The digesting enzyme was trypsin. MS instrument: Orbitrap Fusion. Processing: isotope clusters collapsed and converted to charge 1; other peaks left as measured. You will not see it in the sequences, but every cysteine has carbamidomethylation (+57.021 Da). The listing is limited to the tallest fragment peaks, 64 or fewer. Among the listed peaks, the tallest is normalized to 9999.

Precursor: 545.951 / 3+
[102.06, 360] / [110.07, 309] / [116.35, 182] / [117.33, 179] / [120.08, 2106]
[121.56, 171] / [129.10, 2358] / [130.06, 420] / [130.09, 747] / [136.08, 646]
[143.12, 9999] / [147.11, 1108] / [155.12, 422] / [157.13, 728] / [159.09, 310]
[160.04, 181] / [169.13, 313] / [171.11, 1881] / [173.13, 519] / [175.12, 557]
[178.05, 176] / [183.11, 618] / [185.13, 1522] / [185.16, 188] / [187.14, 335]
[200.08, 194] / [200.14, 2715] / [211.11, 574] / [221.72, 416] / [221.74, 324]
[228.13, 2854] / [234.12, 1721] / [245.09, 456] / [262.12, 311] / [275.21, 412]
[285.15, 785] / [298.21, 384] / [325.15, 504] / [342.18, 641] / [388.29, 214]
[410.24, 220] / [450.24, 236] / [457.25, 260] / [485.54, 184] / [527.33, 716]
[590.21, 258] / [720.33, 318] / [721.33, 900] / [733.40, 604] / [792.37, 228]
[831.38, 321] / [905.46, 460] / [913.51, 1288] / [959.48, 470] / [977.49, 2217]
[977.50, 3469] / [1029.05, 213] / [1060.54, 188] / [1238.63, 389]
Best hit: GLNLNFPM(ox)SEELKK
Probability: 0.99
Alternatives: none
PTMs: oxidation on M8 | Cleavages seen: 8 of 13 | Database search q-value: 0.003 | Residues the ladder does not order: G1-L2, N5-F6, P7-M8, S9-E11
Peak labels: imm E 102.06; imm F 120.08; y1-18 129.10; y1-17 130.09; a2 143.12; y1 147.11; b2 171.11; internal LN-28 200.14; internal LN 228.13; internal NF-28 234.12; internal PM(ox) 245.09; internal NF 262.12; y2 275.21; b3 285.15; internal NLN 342.18; y3 388.29; y6 733.40; y8-18 959.48; y8 977.50; y10 1238.63